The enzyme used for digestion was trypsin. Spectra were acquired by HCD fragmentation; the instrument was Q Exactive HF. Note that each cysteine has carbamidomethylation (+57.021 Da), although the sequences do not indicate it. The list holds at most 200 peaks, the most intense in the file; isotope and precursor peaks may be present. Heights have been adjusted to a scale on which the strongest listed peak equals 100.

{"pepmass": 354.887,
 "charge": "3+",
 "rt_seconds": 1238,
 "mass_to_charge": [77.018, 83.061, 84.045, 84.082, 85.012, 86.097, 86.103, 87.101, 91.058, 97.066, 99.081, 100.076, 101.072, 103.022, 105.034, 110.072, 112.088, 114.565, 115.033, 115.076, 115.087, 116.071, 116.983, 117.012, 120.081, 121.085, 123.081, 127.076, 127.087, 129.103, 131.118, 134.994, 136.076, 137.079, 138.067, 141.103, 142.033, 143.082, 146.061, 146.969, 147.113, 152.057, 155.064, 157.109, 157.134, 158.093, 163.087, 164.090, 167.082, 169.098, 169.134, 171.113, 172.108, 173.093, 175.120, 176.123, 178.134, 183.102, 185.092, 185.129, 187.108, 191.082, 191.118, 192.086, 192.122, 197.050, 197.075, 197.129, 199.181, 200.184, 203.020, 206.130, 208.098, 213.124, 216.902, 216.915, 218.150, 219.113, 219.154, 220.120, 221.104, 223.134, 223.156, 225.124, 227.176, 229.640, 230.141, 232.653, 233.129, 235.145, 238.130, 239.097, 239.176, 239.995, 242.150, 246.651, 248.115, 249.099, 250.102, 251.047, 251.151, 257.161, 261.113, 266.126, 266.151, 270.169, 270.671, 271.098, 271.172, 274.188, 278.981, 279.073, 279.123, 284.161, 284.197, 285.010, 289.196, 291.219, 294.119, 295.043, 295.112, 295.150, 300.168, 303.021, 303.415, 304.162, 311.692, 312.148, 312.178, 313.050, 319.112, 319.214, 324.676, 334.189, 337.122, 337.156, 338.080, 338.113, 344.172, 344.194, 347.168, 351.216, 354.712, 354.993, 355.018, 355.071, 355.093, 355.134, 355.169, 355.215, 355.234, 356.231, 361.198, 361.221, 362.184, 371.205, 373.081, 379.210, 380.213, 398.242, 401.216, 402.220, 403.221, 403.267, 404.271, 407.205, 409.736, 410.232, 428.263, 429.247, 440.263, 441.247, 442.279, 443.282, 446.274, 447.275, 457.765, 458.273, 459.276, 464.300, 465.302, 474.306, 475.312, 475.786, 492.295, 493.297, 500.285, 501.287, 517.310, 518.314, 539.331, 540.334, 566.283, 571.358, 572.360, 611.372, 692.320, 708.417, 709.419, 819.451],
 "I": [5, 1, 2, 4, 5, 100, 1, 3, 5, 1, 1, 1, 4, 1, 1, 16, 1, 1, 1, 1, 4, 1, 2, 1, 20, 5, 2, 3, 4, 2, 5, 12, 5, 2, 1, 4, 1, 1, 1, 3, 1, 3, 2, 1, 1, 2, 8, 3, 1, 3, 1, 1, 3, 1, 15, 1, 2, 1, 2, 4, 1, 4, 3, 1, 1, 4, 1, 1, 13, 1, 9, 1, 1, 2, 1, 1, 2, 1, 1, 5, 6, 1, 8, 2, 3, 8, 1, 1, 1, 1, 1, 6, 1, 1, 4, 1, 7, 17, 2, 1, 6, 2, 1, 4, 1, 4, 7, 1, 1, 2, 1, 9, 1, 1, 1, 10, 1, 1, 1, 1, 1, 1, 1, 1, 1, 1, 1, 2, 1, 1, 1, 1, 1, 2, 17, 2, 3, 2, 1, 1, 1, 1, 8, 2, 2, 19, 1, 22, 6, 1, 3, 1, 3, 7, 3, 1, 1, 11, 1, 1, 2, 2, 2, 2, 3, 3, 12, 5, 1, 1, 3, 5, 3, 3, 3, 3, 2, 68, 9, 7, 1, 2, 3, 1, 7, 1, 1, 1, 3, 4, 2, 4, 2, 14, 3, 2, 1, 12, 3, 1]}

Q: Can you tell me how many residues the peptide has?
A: Number of residues: 9.

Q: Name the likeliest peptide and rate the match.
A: LLQHIPSVR
Reliability: 99%

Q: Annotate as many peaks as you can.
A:
84.045	imm Q-NH3
86.097	imm L/I
87.101	imm L/I 13C
101.072	imm Q
110.072	imm H
112.088	imm R-NH3
157.109	y1-H2O
158.093	y1-NH3
167.082	int. PS-H2O
169.098	int. SV-H2O
172.108	y3-H2O++
175.120	y1
176.123	y1 13C
185.092	int. PS
187.108	int. SV
199.181	a2
200.184	a2 13C
223.156	int. HI-CO
227.176	b2
229.640	y4++
230.141	y4++ 13C
238.130	int. QH-CO
242.150	int. LQ
246.651	b4++
251.151	int. HI
257.161	y2-NH3
266.126	int. QH
266.151	int. PSV-H2O
274.188	y2
284.161	int. PSV
344.194	y3-NH3
361.221	y3
379.210	int. LQH
380.213	int. LQH 13C
409.736	y7-H2O++
410.232	y7-NH3++
440.263	y4-H2O
441.247	y4-NH3
458.273	y4
459.276	y4 13C
464.300	a4
465.302	a4 13C
492.295	b4
493.297	b4 13C
571.358	y5
572.360	y5 13C
708.417	y6
709.419	y6 13C
819.451	y7-NH3

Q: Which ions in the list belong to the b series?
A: b2 and b4.

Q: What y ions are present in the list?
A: y1, y2, y3, y4, y5 and y6.

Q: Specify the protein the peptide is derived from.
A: L-allo-threonine aldolase (ltaA, A0A0S4KUV9), residues 265 to 273.